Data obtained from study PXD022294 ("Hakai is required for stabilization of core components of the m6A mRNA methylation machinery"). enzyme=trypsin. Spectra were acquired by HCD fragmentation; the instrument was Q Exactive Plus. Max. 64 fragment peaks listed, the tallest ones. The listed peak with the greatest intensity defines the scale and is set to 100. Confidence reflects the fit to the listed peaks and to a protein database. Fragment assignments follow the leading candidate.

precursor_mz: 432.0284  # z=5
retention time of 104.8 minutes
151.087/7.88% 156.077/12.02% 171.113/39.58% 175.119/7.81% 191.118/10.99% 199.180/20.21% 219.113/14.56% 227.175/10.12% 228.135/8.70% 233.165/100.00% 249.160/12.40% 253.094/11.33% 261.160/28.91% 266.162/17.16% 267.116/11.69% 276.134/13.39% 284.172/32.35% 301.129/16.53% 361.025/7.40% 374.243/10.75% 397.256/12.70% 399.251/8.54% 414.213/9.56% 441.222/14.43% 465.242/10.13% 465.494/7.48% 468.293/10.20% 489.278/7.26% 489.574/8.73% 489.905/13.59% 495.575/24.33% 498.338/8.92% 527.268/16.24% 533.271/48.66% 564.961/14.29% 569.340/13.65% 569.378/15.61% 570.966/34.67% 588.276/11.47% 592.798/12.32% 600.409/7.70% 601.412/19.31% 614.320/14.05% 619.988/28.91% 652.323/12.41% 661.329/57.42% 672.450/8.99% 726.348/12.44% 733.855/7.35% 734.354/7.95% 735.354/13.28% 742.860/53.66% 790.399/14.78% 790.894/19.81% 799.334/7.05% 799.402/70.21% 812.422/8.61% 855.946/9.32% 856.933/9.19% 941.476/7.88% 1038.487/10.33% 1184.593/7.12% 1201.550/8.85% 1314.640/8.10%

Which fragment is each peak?
| m/z | ion |
|---|---|
| 171.113 | b2 |
| 191.118 | int. AF-CO |
| 199.180 | int. IL-CO |
| 219.113 | int. AF |
| 227.175 | int. IL |
| 228.135 | b3 |
| 233.165 | int. FI-CO |
| 253.094 | int. HD |
| 261.160 | int. FI |
| 266.162 | y2-H2O |
| 276.134 | int. GAF |
| 284.172 | y2 |
| 301.129 | int. YH |
| 374.243 | int. FIL |
| 397.256 | y3 |
| 414.213 | int. LYH |
| 441.222 | y11^3+ |
| 468.293 | y4 |
| 495.575 | y12^3+ |
| 533.271 | y13^3+ |
| 569.340 | y5 |
| 570.966 | y14^3+ |
| 592.798 | y10^2+ |
| 619.988 | y15^3+ |
| 652.323 | y11-H2O^2+ |
| 661.329 | y11^2+ |
| 733.855 | y12-H2O^2+ |
| 734.354 | y12-NH3^2+ |
| 742.860 | y12^2+ |
| 790.399 | y13-H2O^2+ |
| 790.894 | y13-NH3^2+ |
| 799.402 | y13^2+ |
| 812.422 | y7 |
| 855.946 | y14^2+ |
| 941.476 | y8 |
| 1184.593 | y10 |

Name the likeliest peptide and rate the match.
AVGAFILYHDKENETAIHK
Probability correct: 0.99

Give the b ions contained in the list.
b2 and b3.

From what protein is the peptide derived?
FI07923p (Karybeta3, Q9VN44), residues 193 to 211.

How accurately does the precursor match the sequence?
Using the theoretical m/z of 432.0285, one obtains an error of -0.3 ppm.

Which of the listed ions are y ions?
y2, y3, y4, y5, y7, y8, y10, y11, y12, y13, y14 and y15.